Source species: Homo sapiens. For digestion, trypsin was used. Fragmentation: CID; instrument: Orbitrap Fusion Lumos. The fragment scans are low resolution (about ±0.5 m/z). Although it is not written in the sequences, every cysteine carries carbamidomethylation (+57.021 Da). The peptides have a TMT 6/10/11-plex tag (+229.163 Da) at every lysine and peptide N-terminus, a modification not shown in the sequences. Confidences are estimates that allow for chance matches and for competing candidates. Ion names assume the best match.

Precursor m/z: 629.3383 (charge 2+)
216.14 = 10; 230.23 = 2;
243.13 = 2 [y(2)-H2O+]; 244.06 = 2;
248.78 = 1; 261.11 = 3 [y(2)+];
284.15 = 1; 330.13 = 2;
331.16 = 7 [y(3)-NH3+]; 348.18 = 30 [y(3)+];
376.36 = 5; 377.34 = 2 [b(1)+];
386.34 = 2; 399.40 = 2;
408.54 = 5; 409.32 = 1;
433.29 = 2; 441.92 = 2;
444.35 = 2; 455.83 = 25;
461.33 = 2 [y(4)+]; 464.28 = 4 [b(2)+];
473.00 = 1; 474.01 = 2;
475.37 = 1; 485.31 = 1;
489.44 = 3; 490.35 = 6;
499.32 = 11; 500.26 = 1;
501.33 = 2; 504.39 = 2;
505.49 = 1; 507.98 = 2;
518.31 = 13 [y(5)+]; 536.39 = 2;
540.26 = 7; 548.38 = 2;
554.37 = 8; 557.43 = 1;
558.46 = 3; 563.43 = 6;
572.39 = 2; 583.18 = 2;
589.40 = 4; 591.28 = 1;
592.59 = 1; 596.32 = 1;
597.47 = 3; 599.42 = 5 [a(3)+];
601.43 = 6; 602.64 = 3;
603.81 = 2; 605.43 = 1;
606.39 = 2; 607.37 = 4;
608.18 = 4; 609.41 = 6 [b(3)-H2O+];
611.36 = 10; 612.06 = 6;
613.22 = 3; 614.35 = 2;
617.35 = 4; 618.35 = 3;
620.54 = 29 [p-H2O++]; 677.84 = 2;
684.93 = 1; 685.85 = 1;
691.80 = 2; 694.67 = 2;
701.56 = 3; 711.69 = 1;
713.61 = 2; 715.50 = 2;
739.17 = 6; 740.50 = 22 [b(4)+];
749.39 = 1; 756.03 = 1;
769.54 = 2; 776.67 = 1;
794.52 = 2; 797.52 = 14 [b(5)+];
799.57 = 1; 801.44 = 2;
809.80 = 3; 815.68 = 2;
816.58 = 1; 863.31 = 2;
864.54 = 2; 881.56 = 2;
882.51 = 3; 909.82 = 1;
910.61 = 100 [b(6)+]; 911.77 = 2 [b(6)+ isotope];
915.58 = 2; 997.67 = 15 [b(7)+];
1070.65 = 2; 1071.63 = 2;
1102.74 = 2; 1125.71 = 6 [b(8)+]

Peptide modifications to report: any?
None to report.

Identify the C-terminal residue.
N = asparagine.

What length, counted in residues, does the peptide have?
The peptide has 9 residues.

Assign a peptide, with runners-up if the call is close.
* FSYIGLSQN - 99%

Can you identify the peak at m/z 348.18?
Identity of m/z 348.18: y(3)+ - the last 3 residues (SQN), charge 1+.

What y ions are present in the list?
y2, y3, y4 and y5.

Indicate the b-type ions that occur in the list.
b1, b2, b4, b5, b6, b7 and b8.

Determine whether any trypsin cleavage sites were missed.
Count: 0.